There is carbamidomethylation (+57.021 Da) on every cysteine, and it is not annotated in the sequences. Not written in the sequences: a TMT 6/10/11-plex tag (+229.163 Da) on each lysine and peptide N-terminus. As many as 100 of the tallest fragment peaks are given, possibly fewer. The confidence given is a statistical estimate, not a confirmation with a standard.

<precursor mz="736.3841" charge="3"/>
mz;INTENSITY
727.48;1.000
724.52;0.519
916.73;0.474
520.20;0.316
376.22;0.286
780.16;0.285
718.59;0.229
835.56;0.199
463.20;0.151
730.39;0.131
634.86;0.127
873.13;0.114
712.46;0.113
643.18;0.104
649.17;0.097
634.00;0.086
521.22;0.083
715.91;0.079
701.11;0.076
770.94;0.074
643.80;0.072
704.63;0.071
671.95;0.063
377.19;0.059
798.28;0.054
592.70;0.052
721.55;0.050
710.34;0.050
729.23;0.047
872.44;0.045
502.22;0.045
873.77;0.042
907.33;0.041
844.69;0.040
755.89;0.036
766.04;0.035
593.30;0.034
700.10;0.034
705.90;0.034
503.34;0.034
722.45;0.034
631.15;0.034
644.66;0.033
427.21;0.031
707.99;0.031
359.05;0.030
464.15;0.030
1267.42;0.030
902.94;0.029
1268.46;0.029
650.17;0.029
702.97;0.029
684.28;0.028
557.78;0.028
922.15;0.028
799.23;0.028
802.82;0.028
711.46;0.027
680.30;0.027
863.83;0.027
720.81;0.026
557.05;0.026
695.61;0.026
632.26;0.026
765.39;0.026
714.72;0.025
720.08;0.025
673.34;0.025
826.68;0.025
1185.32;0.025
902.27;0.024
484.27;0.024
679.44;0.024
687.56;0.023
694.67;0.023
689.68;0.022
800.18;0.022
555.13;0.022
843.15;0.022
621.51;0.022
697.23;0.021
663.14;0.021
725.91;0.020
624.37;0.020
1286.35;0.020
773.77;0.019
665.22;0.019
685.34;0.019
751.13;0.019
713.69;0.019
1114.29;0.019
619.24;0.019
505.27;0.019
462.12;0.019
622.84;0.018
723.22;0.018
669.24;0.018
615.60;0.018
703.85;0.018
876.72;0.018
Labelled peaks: y1 +K 376.22; y2 +S 463.20; y3 +G 520.20; y4 +E 649.17; y11++ 755.89; b3 +EPV 555.13; b5 +AA 697.23; b6 +T 798.28; b10++ 643.18; b12++ +WS 780.16; b14++ +EG 873.13; b15++ +S 916.73; y3-H2O 502.22; b11-H2O++ 727.48; b13-H2O++ 835.56; precursor-H2O+++ 730.39; y1 M+1 377.19; y2 M+1 464.15; y3 M+1 521.22; y4 M+1 650.17; b6 M+1 799.23
Match: EPVAATWEATWSEGSK
Conf.: 99%
PTMs: only the fixed ones
Elemental formula: C94[13C]8H153N21[15N]2O31
Error: -0.3 ppm
Cleavages seen: 8 of 15
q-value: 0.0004
Precursor neutral mass: 2206.130 Da
Order taken from the database: E1-V3, W7-T10, W11-S12

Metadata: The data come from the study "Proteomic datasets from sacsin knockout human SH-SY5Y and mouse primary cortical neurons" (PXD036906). The sample was sourced from Mus musculus. enzyme=trypsin. Fragmented by CID. The fragment scans are low resolution (about ±0.5 m/z).